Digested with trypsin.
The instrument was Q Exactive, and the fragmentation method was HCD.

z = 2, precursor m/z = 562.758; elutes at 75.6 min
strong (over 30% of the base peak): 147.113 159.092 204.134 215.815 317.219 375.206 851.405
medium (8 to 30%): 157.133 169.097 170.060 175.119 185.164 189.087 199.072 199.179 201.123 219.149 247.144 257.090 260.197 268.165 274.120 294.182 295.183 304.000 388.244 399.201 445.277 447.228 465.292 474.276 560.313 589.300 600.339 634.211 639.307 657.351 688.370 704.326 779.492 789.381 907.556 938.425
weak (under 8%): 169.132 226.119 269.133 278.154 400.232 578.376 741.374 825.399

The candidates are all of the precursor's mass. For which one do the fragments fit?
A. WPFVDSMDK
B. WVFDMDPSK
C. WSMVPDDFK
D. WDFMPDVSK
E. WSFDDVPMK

E, which is WSFDDVPMK. Ion matches (b and y): 2 for A, 2 for B, 5 for C, 2 for D and 9 for E.

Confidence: 99%
Interpreted peaks: y1 at 147.113 | imm(W) at 159.092 | b2 at 274.120 | y2 at 278.154 | y3 at 375.206 | y4 at 474.276 | y5 at 589.300 | y6 at 704.326 | y7 at 851.405 | y8 at 938.425